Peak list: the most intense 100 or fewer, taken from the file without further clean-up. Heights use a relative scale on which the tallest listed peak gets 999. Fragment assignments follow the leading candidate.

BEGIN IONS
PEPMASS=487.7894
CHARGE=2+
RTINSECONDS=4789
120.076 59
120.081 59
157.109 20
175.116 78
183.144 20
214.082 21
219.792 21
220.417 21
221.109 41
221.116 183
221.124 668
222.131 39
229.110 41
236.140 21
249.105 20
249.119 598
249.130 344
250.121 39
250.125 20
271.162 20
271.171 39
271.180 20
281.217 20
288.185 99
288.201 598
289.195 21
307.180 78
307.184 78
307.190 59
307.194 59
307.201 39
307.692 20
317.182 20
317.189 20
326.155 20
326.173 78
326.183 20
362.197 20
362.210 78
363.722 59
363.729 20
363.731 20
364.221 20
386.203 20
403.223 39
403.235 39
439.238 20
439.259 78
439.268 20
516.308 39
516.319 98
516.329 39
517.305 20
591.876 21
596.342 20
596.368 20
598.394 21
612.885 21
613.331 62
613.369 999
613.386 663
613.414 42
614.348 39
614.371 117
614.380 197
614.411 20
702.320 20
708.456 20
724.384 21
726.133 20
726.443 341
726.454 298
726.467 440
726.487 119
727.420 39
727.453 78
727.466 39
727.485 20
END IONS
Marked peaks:
mz,ion
120.081,immonium F
157.109,y1-H2O+
175.116,y1+
221.124,a2+
249.119,b2+
250.121,b2+ M+1
250.125,b2+ M+1
271.180,y2-NH3+
288.201,y2+
307.190,y5++
307.692,y5++ M+1
326.173,int(PLD)
362.210,b3+
363.729,y6++
386.203,y3-NH3+
403.235,y3+
439.259,int(LPLD)
516.319,y4+
596.342,y5-NH3+
613.369,y5+
708.456,y6-H2O+
726.454,y6+
Putative peptide: TFLPLDLR [0.99]
Modified residues: none | Formula: C46H75N11O12 | Monoisotopic mass: 973.5597 Da | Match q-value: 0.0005 | Species: Chlamydomonas reinhardtii | Order not shown by the fragments: T1-F2

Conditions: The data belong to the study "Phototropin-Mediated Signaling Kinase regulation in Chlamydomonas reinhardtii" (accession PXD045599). The sample analysed here came from Chlamydomonas reinhardtii. The proteins had been digested by trypsin. MS/MS acquired on TripleTOF 5600.